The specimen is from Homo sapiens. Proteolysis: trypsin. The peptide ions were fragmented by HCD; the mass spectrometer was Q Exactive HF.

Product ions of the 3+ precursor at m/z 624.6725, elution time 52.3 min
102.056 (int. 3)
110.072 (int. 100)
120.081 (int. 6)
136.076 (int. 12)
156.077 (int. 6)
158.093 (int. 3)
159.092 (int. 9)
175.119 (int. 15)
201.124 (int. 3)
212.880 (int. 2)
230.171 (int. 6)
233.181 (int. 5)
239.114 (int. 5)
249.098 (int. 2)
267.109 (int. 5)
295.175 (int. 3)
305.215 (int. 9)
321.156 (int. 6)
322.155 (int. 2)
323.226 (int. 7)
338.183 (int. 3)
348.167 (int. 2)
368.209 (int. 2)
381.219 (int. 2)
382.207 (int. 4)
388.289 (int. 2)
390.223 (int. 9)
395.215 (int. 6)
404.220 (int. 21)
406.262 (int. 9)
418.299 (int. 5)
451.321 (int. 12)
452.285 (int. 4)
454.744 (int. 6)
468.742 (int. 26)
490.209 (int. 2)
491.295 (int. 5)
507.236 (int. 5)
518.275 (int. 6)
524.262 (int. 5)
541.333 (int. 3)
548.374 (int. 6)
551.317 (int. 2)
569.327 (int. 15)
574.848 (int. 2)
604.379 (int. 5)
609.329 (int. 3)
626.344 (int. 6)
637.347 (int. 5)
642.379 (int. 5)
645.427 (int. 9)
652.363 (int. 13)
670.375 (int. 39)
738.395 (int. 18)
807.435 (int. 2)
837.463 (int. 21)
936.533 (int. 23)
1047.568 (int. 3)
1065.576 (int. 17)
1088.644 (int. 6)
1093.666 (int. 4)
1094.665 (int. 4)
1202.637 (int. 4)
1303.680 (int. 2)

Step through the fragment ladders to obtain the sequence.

The precursor at m/z 624.6725, charge 3+, has a neutral mass of 1870.996 Da.

y series, read from the C-terminus, starting from water plus a proton (19.018):
y1 175.119: +156.101 = R
y2 338.183: +163.064 = Y
y3 524.262: +186.079 = W
y4 637.347: +113.085 = L/I
y5 738.395: +101.048 = T
y6 837.463: +99.068 = V
y7 936.533: +99.070 = V
y8 1065.576: +129.043 = E
y9 1202.637: +137.061 = H
y10 1303.680: +101.043 = T
From the end of the y ladder to the whole peptide (MH+): 568.32 = possibly T + Y, after taking off the terminal +304.21

b ions read from the N-terminal end; the starting point is a proton (1.007):
b1 406.262: +405.255 = T with the terminal +304.21
b2 569.327: +163.065 = Y
b3 670.375: +101.048 = T
b4 807.435: +137.060 = H

Calculated mass 1870.990 Da; matched peptide (tmtpro)-TYTHEVVTLWYR. The ladders do not distinguish L from I.

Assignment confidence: 99%
Assigned peaks:
ion	m/z
immonium H	110.07
b3	670.38
b5^2	468.74
y7	936.53
b4^2	404.22
y6	837.46
y5	738.40
y8	1065.58
b2	569.33
y1	175.12
b3-18	652.36
immonium Y	136.08
whole tag	305.22
immonium W	159.09
b1	406.26
b4-18^2	395.22
y2-17	321.16
b6^2	518.28
y4	637.35
a3	642.38
y3-17	507.24
y3	524.26
int(TH)	239.11
int(HE)	267.11
y9	1202.64
b8-18^2	609.33
y2	338.18
y1-17	158.09
y8-18	1047.57
int(VT)	201.12
a2	541.33
immonium E	102.06
int(HE-18)	249.10
y10	1303.68
b2-18	551.32
b4	807.44